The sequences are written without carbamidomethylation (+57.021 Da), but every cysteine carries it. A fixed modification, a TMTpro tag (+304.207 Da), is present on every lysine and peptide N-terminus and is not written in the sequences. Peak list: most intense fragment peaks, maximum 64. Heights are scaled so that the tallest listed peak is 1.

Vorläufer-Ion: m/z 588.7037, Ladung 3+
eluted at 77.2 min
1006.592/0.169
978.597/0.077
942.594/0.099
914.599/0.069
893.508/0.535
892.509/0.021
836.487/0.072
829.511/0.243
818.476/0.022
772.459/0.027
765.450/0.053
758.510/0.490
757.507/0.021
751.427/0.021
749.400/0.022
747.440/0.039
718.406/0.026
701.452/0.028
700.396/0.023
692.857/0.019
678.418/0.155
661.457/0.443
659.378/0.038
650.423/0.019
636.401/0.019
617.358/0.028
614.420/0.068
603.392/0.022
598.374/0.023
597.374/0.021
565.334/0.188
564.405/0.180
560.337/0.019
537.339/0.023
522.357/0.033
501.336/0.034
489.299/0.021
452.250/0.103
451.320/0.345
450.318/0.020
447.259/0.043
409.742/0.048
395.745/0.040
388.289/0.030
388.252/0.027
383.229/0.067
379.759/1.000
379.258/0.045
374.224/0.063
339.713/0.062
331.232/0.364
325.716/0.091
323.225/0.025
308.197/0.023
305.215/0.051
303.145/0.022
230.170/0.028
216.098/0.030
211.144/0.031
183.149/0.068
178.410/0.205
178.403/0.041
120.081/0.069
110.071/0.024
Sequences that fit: {"M(ox)LISAGLPPLK": 0.99}
Mods: oxidation on M1
Formula: C69[13C]14H144N14[15N]4O20S
Precursor mass error: +0.9 ppm
Matched intensity: 78%
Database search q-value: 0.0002
Organism: Homo sapiens
Neutral mass: 1763.089 Da
Peptide ends: one end was not made by the enzyme
Interpreted peaks: internal-LP-CO (183.15), internal-LP (211.14), internal-SAG (216.10), intact tag (305.22), internal-LPP (308.20), y3 2+ (331.23), y4 2+ (379.76), y1 (451.32), b1 (452.25), b2-CH4SO (501.34), a2 (537.34), y2 (564.41), b2 (565.33), b3-CH4SO (614.42), a3 (650.42), y3 (661.46), b3 (678.42), b4-CH4SO (701.45), b4-H2O (747.44), y4 (758.51), b4 (765.45), b5-H2O (818.48), b6-CH4SO (829.51), b5 (836.49), b6 (893.51), b7-CH4SO (942.59), a7 (978.60), b7 (1006.59)

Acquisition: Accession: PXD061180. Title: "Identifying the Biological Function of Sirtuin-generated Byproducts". In terms of species, the sample is from Homo sapiens. Recorded for this sample: strain: HCT116; material: cell lysate; extract: soluble fraction after 48-58 °C heat gradient; multiplexed treatments: water control, O-acetyl-ADP-ribose, ADP-ribose, nicotinamide, NAD, AMP (1 mM each). The peptides come from proteins digested with trypsin. Tandem mass spectra were obtained on Orbitrap Fusion Lumos by means of HCD fragmentation.